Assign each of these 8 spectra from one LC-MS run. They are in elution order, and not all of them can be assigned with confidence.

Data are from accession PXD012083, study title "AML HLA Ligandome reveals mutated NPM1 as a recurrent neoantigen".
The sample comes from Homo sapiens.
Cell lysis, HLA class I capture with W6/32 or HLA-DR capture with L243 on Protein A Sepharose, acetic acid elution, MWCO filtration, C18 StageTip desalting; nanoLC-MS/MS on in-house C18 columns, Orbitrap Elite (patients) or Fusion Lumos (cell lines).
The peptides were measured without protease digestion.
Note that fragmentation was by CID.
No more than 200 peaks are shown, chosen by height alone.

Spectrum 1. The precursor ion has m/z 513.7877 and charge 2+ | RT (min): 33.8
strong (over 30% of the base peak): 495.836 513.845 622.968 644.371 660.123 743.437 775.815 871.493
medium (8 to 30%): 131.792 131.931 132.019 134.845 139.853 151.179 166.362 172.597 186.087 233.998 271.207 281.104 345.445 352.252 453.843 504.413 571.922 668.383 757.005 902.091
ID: unidentified

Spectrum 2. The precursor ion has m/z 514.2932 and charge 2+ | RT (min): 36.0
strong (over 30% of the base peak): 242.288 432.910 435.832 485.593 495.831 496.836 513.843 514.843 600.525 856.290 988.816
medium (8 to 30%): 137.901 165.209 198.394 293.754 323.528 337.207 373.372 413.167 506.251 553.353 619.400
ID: not identified

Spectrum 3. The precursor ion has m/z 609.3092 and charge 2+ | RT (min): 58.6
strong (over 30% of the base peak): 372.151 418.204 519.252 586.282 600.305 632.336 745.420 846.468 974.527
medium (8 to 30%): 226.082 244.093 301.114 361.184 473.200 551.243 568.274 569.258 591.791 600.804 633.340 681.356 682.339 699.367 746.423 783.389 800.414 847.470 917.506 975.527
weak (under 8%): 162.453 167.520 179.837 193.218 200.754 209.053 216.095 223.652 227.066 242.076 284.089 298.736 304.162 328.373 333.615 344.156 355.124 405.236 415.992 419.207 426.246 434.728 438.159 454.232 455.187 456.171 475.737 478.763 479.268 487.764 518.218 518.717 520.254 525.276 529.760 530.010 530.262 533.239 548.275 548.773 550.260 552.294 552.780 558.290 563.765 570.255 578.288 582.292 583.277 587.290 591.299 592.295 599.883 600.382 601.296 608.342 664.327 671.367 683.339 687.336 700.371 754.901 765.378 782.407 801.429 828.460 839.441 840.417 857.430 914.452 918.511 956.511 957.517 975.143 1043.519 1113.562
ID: ENAGTLGTVAGSAA-(amid), probability 0.65; alternatively ENGATLGTVAGSAA-(amid), probability 0.25
The order of two neighbouring residues is in doubt.
Assignments under the best match: {"216.095": "a2", "226.082": "b2-H2O", "227.066": "b2-NH3", "244.093": "b2", "304.162": "y4", "344.156": "a4", "355.124": "b4-NH3", "372.151": "b4", "455.187": "b5-H2O", "456.171": "b5-NH3", "473.200": "b5", "558.290": "a6", "568.274": "b6-H2O", "569.258": "b6-NH3", "586.282": "b6", "587.290": "b6 isotope", "600.305": "p-H2O^2+", "600.804": "p-H2O^2+ isotope", "632.336": "y8", "633.340": "y8 isotope", "745.420": "y9", "746.423": "y9 isotope", "828.460": "y10-H2O", "846.468": "y10", "847.470": "y10 isotope", "914.452": "b10", "956.511": "y12-H2O", "957.517": "y12-H2O isotope", "974.527": "y12", "975.527": "y12 isotope"}

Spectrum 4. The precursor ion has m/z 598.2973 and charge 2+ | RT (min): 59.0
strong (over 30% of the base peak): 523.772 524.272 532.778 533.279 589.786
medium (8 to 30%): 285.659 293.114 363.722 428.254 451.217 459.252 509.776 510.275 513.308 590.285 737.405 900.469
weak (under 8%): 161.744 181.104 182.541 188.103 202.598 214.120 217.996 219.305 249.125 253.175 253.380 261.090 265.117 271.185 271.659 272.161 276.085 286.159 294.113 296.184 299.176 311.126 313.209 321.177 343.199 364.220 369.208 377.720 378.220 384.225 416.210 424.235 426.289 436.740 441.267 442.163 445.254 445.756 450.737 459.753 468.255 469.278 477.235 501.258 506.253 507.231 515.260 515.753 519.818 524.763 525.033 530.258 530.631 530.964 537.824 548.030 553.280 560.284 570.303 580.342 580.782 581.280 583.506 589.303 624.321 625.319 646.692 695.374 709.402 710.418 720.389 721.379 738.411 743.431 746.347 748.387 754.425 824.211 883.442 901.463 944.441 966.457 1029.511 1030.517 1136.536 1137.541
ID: RRQEAIYEM, probability 0.95
Formula: C50H82N16O16S | Protein: Neuroepithelial cell-transforming gene 1 protein (NET1, Q7Z628) | Residues the ladder does not order: none
Assignments: {"261.090": "y2-H2O", "265.117": "int. YE-CO", "285.659": "b4^2+", "286.159": "b4^2+ isotope", "293.114": "int. YE", "296.184": "b2-NH3", "313.209": "b2", "321.177": "b5^2+", "369.208": "b6-NH3^2+", "377.720": "b6^2+", "378.220": "b6^2+ isotope", "441.267": "b3", "442.163": "y3", "450.737": "b7-NH3^2+", "459.252": "b7^2+", "459.753": "b7^2+ isotope", "477.235": "int. EAIY", "515.260": "b8-NH3^2+", "523.772": "b8^2+", "524.272": "b8^2+ isotope", "553.280": "b4-NH3", "589.786": "p-NH3^2+", "590.285": "p-NH3^2+ isotope", "624.321": "b5-NH3", "625.319": "b5-NH3 isotope", "737.405": "b6-NH3", "738.411": "b6-NH3 isotope", "754.425": "b6", "900.469": "b7-NH3", "1029.511": "b8-NH3", "1030.517": "b8-NH3 isotope"}

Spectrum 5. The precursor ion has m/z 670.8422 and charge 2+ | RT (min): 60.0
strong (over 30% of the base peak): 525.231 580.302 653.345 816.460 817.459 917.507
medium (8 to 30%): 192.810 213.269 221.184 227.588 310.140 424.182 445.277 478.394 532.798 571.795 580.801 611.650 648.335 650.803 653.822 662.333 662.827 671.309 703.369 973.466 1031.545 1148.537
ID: SSTTARVITNQY, probability 0.90
Formula: C56H93N17O21 | Protein: PDZ and LIM domain protein 1 (PDLIM1, O00151) | Residues the ladder does not order: S1-V7
Assignments: {"310.140": "y2", "424.182": "y3", "525.231": "y4", "571.795": "b11-NH3^2+", "580.302": "b11^2+", "580.801": "b11^2+ isotope", "662.333": "p-NH3^2+", "703.369": "b7", "816.460": "b8", "817.459": "b8 isotope", "917.507": "b9", "1031.545": "b10"}

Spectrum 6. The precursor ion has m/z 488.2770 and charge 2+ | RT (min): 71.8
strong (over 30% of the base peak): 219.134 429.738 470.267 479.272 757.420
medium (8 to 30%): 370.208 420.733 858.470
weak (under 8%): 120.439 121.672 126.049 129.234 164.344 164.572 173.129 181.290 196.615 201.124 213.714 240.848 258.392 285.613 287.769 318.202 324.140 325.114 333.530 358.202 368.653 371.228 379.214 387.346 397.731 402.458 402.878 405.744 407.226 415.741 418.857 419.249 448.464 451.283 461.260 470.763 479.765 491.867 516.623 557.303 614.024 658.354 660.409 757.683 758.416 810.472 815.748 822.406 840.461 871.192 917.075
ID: RTADITVTV, probability 0.90
Formula: C41H74N12O15 | Residues the ladder does not order: R1-I5
Assignments: {"201.124": "y2-H2O", "219.134": "y2", "318.202": "y3", "370.208": "b7-H2O^2+", "379.214": "b7^2+", "419.249": "y4", "420.733": "b8-H2O^2+", "429.738": "b8^2+", "479.272": "p-H2O^2+", "479.765": "p-NH3^2+", "557.303": "b5", "658.354": "b6", "757.420": "b7", "840.461": "b8-H2O", "858.470": "b8"}

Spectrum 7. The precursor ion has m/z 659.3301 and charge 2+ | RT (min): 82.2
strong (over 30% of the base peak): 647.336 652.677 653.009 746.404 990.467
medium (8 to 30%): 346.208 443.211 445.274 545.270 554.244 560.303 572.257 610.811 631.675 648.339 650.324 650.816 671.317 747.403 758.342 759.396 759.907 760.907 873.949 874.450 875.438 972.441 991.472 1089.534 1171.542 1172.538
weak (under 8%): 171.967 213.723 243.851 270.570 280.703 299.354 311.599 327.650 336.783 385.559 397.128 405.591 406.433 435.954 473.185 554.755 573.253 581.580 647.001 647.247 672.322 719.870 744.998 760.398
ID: none found

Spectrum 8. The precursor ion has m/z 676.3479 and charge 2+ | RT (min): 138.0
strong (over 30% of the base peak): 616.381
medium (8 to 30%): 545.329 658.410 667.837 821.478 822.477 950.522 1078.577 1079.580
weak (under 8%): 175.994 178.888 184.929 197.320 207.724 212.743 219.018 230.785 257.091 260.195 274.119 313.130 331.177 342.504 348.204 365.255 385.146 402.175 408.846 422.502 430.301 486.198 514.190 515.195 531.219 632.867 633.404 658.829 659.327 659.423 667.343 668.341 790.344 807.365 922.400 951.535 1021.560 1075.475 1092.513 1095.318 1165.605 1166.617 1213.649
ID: RMEKMMDGIKL, probability 0.70
Assignments: {"260.195": "y2", "430.301": "y4", "545.329": "y5", "667.343": "p-H2O^2+", "667.837": "p-NH3^2+", "668.341": "p-NH3^2+ isotope", "790.344": "b6-NH3", "807.365": "b6", "922.400": "b7", "1075.475": "b9-NH3", "1092.513": "b9"}